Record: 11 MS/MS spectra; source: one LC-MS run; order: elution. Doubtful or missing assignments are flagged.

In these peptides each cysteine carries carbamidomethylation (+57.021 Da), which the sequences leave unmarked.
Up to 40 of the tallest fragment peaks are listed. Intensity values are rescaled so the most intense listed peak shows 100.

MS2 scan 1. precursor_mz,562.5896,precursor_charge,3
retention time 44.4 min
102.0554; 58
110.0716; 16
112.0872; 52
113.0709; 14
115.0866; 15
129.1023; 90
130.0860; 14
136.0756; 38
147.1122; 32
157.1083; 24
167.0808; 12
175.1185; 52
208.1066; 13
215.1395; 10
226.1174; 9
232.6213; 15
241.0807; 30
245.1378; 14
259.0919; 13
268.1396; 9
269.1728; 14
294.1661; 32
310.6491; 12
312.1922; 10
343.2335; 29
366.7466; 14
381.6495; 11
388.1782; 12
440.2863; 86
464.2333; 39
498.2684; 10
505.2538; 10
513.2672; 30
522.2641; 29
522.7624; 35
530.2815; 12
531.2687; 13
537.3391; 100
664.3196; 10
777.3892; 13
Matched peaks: 102.0554 is immonium E | 110.0716 is immonium H | 112.0872 is immonium R-NH3 | 129.1023 is y1-H2O+ | 130.0860 is y1-NH3+ | 147.1122 is y1+ | 232.6213 is b4-H3PO4++ | 268.1396 is b5-H3PO4++ | 269.1728 is y5++ | 294.1661 is b2+ | 343.2335 is y3+ | 381.6495 is b6++ | 440.2863 is y4+ | 464.2333 is b4-H3PO4+ | 537.3391 is y5+ | 664.3196 is b6-H3PO4+
Match: RHTS[Phospho]AEEEEPPPVK, probability 60% / RHT[Phospho]SAEEEEPPPVK, probability 35%
The peaks do not settle the modification site.
From protein: Histone-lysine N-methyltransferase NSD3 (NSD3, Q9BZ95)
Neutral mass: 1684.747 Da

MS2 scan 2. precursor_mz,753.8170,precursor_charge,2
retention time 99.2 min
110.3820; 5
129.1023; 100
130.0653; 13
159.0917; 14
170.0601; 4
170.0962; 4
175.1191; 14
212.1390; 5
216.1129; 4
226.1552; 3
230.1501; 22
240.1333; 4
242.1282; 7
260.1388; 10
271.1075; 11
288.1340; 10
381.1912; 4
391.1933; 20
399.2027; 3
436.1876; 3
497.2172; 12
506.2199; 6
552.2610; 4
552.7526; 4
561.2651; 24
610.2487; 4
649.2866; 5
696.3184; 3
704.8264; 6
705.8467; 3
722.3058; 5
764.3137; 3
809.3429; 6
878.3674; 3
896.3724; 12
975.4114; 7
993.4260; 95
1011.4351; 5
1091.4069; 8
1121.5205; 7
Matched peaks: 159.0917 is immonium W | 175.1191 is y1+ | 212.1390 is int. TK-H2O | 226.1552 is int. KP | 230.1501 is int. TK | 260.1388 is a2+ | 288.1340 is b2+ | 391.1933 is y3+ | 399.2027 is b3-NH3+ | 497.2172 is y9-H3PO4++ | 506.2199 is y4+ | 561.2651 is y10-H3PO4++ | 610.2487 is y10++ | 704.8264 is p-H3PO4++ | 722.3058 is y6-H3PO4+ | 809.3429 is y7-H3PO4+ | 896.3724 is y8-H3PO4+ | 993.4260 is y9-H3PO4+ | 1091.4069 is y9+ | 1121.5205 is y10-H3PO4+
Match: WTKPSSFS[Phospho]DSER, probability 85% / WTKPSS[Phospho]FSDSER, probability 10%
The peaks do not settle the modification site.
Molecular formula: C62H92N17O25P
Precursor mass error: +0.4 ppm
Matched intensity: 59%
From protein: LEM domain-containing protein 2 (LEMD2, Q8NC56)
Neutral mass: 1505.619 Da

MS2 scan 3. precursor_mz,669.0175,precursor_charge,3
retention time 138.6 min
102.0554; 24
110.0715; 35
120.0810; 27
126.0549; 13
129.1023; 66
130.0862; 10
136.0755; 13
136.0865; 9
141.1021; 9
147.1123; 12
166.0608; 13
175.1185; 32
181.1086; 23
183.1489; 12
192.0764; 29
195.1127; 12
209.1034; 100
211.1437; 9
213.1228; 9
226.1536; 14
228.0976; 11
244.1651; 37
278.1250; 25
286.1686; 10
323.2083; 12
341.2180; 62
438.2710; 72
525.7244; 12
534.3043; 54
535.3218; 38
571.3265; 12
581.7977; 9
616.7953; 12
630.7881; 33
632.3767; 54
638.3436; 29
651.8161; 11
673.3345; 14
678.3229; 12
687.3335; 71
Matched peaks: 110.0715 is immonium H | 120.0810 is immonium F | 129.1023 is y1-H2O+ | 130.0862 is y1-NH3+ | 147.1123 is y1+ | 181.1086 is a2+ | 183.1489 is int. PL-CO | 195.1127 is int. PP | 209.1034 is b2+ | 211.1437 is int. PL | 226.1536 is y2-H2O+ | 244.1651 is y2+ | 278.1250 is b3-H3PO4+ | 323.2083 is y3-H2O+ | 341.2180 is y3+ | 438.2710 is y4+ | 525.7244 is b10++ | 535.3218 is y5+ | 581.7977 is b12-H3PO4++ | 630.7881 is b12++ | 632.3767 is y6+ | 638.3436 is b13-H3PO4++ | 678.3229 is b13-H2O++ | 687.3335 is b13++
Match: AHS[Phospho]FTSKGPGPLLPPPPPK, probability 65% / AHSFTS[Phospho]KGPGPLLPPPPPK, probability 20% / AHSFT[Phospho]SKGPGPLLPPPPPK, probability 15%
The peaks do not settle the modification site.
From protein: SH3 domain-binding protein 2 (SH3BP2, P78314)
Neutral mass: 2004.031 Da

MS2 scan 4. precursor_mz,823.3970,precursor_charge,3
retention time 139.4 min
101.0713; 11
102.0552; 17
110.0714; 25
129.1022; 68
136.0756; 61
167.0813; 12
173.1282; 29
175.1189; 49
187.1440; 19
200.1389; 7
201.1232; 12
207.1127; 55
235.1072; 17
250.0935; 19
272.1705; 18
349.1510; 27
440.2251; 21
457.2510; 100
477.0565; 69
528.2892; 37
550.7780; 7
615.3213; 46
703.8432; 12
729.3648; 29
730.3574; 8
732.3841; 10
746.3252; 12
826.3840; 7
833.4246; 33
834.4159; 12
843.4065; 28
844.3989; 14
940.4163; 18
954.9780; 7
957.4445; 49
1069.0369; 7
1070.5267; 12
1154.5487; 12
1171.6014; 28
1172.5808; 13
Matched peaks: 136.0756 is immonium Y | 173.1282 is int. TV-CO | 175.1189 is y1+ | 201.1232 is int. TV | 207.1127 is a2+ | 235.1072 is b2+ | 349.1510 is b3+ | 440.2251 is y4-NH3+ | 457.2510 is y4+ | 528.2892 is y5+ | 550.7780 is b10-H3PO4++ | 615.3213 is y6+ | 729.3648 is y7+ | 732.3841 is b6+ | 826.3840 is y8-NH3+ | 833.4246 is b7+ | 843.4065 is y8+ | 940.4163 is y9-NH3+ | 954.9780 is y18-H3PO4++ | 957.4445 is y9+ | 1070.5267 is y10+ | 1154.5487 is y11-NH3+
Match: AYNLNRTPS[Phospho]TVTLNNNSAPANR, probability 60% / AYNLNRTPST[Phospho]VTLNNNSAPANR, probability 30% / AYNLNRT[Phospho]PSTVTLNNNSAPANR, probability 5%
The peaks do not settle the modification site.
From protein: Kinase D-interacting substrate of 220 kDa (KIDINS220, Q9ULH0)
Neutral mass: 2467.169 Da

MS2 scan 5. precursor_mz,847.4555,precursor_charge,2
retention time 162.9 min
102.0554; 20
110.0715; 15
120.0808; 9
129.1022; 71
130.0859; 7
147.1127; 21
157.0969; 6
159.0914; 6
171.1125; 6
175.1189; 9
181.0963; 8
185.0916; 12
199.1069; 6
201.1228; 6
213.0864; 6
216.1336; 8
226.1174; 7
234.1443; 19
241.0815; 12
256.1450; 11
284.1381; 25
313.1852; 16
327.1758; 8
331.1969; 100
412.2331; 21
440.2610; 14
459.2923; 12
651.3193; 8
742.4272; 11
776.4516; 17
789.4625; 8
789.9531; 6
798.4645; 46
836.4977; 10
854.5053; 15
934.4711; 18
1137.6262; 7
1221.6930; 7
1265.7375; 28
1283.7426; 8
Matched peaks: 129.1022 is y1-H2O+ | 130.0859 is y1-NH3+ | 147.1127 is y1+ | 157.0969 is int. PS-CO | 159.0914 is immonium W | 171.1125 is int. TP-CO | 181.0963 is int. TP-H2O | 185.0916 is int. PS | 199.1069 is int. TP | 201.1228 is int. IS | 216.1336 is y2-H2O+ | 234.1443 is y2+ | 256.1450 is int. PW-CO | 284.1381 is int. PW | 313.1852 is y3-H2O+ | 327.1758 is b3-H3PO4+ | 331.1969 is y3+ | 412.2331 is int. PWK | 440.2610 is b4-H3PO4+ | 459.2923 is y4+ | 651.3193 is b5+ | 742.4272 is y6+ | 798.4645 is p-H3PO4++ | 854.5053 is b8-H3PO4+ | 934.4711 is b8-H2O+ | 1265.7375 is b11-H3PO4+
Match: RTS[Phospho]IISLTPWKPSK, probability 70% / RT[Phospho]SIISLTPWKPSK, probability 25%
The peaks do not settle the modification site.
From protein: Protein EVI2B (EVI2B, P34910)
Neutral mass: 1692.896 Da

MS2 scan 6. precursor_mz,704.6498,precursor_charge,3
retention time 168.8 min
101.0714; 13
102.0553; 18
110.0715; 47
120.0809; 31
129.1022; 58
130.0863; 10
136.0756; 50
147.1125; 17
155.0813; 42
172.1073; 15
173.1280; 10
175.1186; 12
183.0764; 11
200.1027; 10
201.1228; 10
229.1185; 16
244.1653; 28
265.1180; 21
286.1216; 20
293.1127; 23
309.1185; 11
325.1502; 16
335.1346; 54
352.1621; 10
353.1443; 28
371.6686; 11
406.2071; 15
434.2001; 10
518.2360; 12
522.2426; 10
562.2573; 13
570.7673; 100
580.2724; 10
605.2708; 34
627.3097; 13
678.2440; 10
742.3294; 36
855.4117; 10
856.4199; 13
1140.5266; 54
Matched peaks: 101.0714 is a1+ | 102.0553 is immonium E | 110.0715 is immonium H | 129.1022 is y1-H2O+ | 130.0863 is y1-NH3+ | 136.0756 is immonium Y | 147.1125 is y1+ | 155.0813 is int. PG | 172.1073 is a2+ | 173.1280 is int. TV-CO | 183.0764 is b2-NH3+ | 200.1027 is b2+ | 201.1228 is int. TV | 229.1185 is int. VE | 244.1653 is y2+ | 265.1180 is int. EY-CO | 286.1216 is int. PGM | 293.1127 is int. EY | 371.6686 is y6++ | 518.2360 is y4+ | 522.2426 is y9++ | 562.2573 is y10-NH3++ | 570.7673 is y10++ | 605.2708 is y5+ | 627.3097 is y11++ | 678.2440 is b6-H2O+ | 742.3294 is y6+ | 855.4117 is y7+ | 1140.5266 is y10+
Match: QAS[Phospho]TVEYLPGMLHSNCPK, probability 50% / QAST[Phospho]VEYLPGMLHSNCPK, probability 45%
The peaks do not settle the modification site.
From protein: Nonsense-mediated mRNA decay factor SMG8 (SMG8, Q8ND04)
Neutral mass: 2110.928 Da

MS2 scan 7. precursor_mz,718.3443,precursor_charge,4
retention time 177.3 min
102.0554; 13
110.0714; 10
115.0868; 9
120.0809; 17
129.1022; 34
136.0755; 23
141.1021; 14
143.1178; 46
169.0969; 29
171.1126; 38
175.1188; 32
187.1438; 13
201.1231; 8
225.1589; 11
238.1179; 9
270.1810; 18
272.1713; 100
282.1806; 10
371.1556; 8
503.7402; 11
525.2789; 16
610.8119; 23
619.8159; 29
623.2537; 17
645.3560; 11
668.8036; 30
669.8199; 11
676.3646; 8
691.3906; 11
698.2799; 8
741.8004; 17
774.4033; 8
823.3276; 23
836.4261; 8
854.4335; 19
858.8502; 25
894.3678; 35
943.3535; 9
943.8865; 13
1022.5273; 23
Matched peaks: 120.0809 is b3-H2O++ | 175.1188 is y1+ | 272.1713 is y2+ | 282.1806 is int. PAL | 371.1556 is int. PDGT | 503.7402 is y9++ | 525.2789 is y5-H3PO4+ | 623.2537 is y5+ | 668.8036 is y13-H3PO4++ | 836.4261 is b9-H2O+ | 854.4335 is b9+ | 1022.5273 is b11+
Match: AKGLNPDGTPALSTLGGFS[Phospho]PASKPSS[Phospho]PR, probability 80% / AKGLNPDGTPALSTLGGFS[Phospho]PASKPS[Phospho]SPR, probability 5% / something unlisted, probability 15%
The peaks do not settle the modification site.
From protein: Cyclin-L1 (CCNL1, Q9UK58)
Neutral mass: 2869.348 Da

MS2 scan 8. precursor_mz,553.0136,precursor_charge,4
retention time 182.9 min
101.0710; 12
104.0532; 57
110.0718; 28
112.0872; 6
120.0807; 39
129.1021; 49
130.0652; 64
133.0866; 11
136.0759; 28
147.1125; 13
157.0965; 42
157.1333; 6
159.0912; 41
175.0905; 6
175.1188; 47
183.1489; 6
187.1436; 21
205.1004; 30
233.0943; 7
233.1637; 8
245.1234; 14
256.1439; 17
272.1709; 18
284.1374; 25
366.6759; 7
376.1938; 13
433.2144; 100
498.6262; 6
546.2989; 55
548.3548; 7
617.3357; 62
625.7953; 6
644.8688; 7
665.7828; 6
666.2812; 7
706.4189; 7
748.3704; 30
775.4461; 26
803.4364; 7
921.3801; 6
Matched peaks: 104.0532 is immonium M | 110.0718 is immonium H | 112.0872 is immonium R-NH3 | 159.0912 is immonium W | 175.1188 is y1+ | 245.1234 is y2-NH3+ | 256.1439 is int. PW-CO | 284.1374 is int. PW | 376.1938 is y3+ | 433.2144 is y4+ | 546.2989 is y5+ | 617.3357 is y6+ | 625.7953 is b12-H3PO4++ | 665.7828 is b12-H2O++ | 666.2812 is b12-H2O++ 13C | 748.3704 is y7+ | 921.3801 is b8+
Match: HKSSLNSS[Phospho]PWSGLMALGNSR, probability 40% / HKS[Phospho]SLNSSPWSGLMALGNSR, probability 20% / HKSS[Phospho]LNSSPWSGLMALGNSR, probability 15% / HKSSLNS[Phospho]SPWSGLMALGNSR, probability 15%
The peaks do not settle the modification site.
From protein: Dolichyl-diphosphooligosaccharide--protein glycosyltransferase subunit STT3B (STT3B, Q8TCJ2)
Neutral mass: 2208.025 Da

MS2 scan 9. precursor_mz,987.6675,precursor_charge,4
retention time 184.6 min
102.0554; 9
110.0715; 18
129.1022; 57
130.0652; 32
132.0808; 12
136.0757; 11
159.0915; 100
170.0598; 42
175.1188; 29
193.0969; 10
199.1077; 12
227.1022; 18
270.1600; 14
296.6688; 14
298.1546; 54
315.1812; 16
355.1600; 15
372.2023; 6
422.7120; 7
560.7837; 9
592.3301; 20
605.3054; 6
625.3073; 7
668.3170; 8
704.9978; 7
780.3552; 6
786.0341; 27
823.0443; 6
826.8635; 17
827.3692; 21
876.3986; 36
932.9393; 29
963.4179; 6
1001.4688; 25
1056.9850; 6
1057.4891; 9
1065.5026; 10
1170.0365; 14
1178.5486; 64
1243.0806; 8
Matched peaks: 102.0554 is immonium E | 110.0715 is immonium H | 136.0757 is immonium Y | 159.0915 is immonium W | 175.1188 is y1+ | 199.1077 is int. EP-CO | 227.1022 is int. EP | 296.6688 is y4++ | 298.1546 is b2-NH3+ | 315.1812 is b2+ | 355.1600 is int. PEQ | 372.2023 is b3+ | 422.7120 is y6++ | 560.7837 is y8++ | 592.3301 is y4+ | 605.3054 is int. PEQHL | 625.3073 is y9++ | 786.0341 is y18+++ | 826.8635 is y12++ | 827.3692 is y12++ 13C | 876.3986 is y13++ | 932.9393 is y14++ | 1001.4688 is y15++ | 1056.9850 is y16-NH3++ | 1057.4891 is y16-NH3++ 13C | 1065.5026 is y16++ | 1170.0365 is y18-NH3++ | 1178.5486 is y18++
Match: WKGYDS[Phospho]EDDTWEPEQHLVNCEEYIHDFNRR, probability 55% / WKGYDSEDDT[Phospho]WEPEQHLVNCEEYIHDFNRR, probability 20% / WKGY[Phospho]DSEDDTWEPEQHLVNCEEYIHDFNRR, probability 15%
The peaks do not settle the modification site.
From protein: Chromodomain Y-like protein (CDYL, Q9Y232)
Neutral mass: 3946.641 Da

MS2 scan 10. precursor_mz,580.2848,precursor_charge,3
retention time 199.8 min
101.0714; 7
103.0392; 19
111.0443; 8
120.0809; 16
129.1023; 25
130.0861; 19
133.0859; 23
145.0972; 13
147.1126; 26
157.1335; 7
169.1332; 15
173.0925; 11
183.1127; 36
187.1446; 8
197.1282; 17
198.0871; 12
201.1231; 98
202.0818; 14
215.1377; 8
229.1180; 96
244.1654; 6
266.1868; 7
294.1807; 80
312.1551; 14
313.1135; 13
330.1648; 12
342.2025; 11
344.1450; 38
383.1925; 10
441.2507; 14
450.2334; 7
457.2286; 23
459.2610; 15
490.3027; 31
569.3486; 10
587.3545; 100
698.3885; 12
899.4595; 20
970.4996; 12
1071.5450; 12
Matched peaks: 101.0714 is immonium Q | 120.0809 is immonium F | 129.1023 is y1-H2O+ | 130.0861 is y1-NH3+ | 145.0972 is int. TA-CO | 147.1126 is y1+ | 173.0925 is int. TA | 187.1446 is int. LT-CO | 197.1282 is y3++ | 201.1231 is a2+ | 215.1377 is int. LT | 229.1180 is b2+ | 294.1807 is y2+ | 312.1551 is int. DLT-H2O | 330.1648 is int. DLT | 342.2025 is b3+ | 344.1450 is int. DLD | 441.2507 is int. PPVF | 450.2334 is y8-H3PO4++ | 457.2286 is b4+ | 490.3027 is y4+ | 587.3545 is y5+ | 698.3885 is y6-NH3+ | 899.4595 is y8-H3PO4+ | 970.4996 is y9-H3PO4+ | 1071.5450 is y10-H3PO4+
Match: LDLDLTADS[Phospho]QPPVFK, probability 99%
Molecular formula: C75H120N17O28P
Precursor mass error: +5.7 ppm
Matched intensity: 79%
From protein: Transcription intermediary factor 1-beta (TRIM28, Q13263)
Neutral mass: 1737.833 Da

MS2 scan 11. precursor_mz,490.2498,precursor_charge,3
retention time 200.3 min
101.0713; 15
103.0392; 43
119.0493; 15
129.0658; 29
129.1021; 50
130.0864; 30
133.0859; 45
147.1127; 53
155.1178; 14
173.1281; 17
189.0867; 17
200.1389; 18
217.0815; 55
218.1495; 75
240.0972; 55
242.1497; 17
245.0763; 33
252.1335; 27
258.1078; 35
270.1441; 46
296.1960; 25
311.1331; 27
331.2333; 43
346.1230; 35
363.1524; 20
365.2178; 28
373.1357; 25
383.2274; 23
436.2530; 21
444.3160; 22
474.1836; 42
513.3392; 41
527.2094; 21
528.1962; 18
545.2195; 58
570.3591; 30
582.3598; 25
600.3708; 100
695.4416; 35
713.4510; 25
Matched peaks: 101.0713 is immonium Q | 129.1021 is y1-H2O+ | 130.0864 is y1-NH3+ | 147.1127 is y1+ | 189.0867 is a2+ | 200.1389 is y2-H2O+ | 217.0815 is b2+ | 218.1495 is y2+ | 240.0972 is int. EQ-H2O | 245.0763 is int. DE | 258.1078 is int. EQ | 331.2333 is y3+ | 346.1230 is b3+ | 373.1357 is int. DEQ | 444.3160 is y4+ | 474.1836 is b4+ | 513.3392 is y5-H3PO4+ | 527.2094 is b5-H2O+ | 528.1962 is b5-NH3+ | 545.2195 is b5+ | 600.3708 is y6-H3PO4+ | 713.4510 is y7-H3PO4+
Match: TDEQALLSS[Phospho]ILAK, probability 80% / TDEQALLS[Phospho]SILAK, probability 15%
The peaks do not settle the modification site.
From protein: Ragulator complex protein LAMTOR1 (LAMTOR1, Q6IAA8)
Neutral mass: 1467.728 Da

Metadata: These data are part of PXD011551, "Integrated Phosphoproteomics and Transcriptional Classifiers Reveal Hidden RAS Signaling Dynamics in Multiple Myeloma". Species of origin: Homo sapiens. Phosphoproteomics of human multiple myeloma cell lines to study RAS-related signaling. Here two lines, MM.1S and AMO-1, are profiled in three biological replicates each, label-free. Recorded for this sample: health: multiple myeloma; strain: AMO-1; extract: phosphopeptide enrichment (Fe3+-IMAC). Proteolytic enzyme: trypsin. Recorded with HCD fragmentation (instrument: Q Exactive Plus).